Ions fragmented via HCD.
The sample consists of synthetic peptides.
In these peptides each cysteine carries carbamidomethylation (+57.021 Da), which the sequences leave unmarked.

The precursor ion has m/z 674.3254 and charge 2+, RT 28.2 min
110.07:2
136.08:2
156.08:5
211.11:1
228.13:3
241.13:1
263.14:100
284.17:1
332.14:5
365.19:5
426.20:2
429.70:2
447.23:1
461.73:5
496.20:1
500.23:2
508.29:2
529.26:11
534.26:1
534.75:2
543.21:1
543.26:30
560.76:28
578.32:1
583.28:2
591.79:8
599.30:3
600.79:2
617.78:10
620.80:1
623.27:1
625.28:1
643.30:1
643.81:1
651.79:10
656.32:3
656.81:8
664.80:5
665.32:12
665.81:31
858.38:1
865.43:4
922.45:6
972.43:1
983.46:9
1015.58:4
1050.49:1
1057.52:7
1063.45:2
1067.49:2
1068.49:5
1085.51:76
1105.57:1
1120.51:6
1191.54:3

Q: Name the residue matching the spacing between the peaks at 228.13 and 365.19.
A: It works out to 137.06, which fits histidine (H) (residue mass 137.06).

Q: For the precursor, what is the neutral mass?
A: 1346.636 Da = 2 × (m/z − 1.00728).

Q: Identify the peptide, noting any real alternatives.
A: INHGREGTGYPF
Probability: 0.99

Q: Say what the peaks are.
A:
- 110.07: imm(H)
- 136.08: imm(Y)
- 211.11: b2-17
- 228.13: b2
- 263.14: y2
- 365.19: b3
- 426.20: y3
- 461.73: b9^2
- 534.26: b10-18^2
- 534.75: b10-17^2
- 543.26: b10^2
- 560.76: y10^2
- 578.32: b5
- 591.79: b11^2
- 617.78: y11^2
- 665.32: precursor-18^2
- 665.81: precursor-17^2
- 865.43: b8
- 922.45: b9
- 983.46: y9
- 1057.52: a10
- 1068.49: b10-17
- 1085.51: b10
- 1120.51: y10

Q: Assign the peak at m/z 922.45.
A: The signal at m/z 922.45 is annotated b9: the first 9 residues (INHGREGTG), charge 1+.

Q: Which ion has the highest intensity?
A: The signal at m/z 263.14 is annotated y2: the last 2 residues (PF), charge 1+.

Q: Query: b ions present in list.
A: b2, b3, b5, b8, b9, b10 and b11.

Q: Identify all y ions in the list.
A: y2, y3, y9, y10 and y11.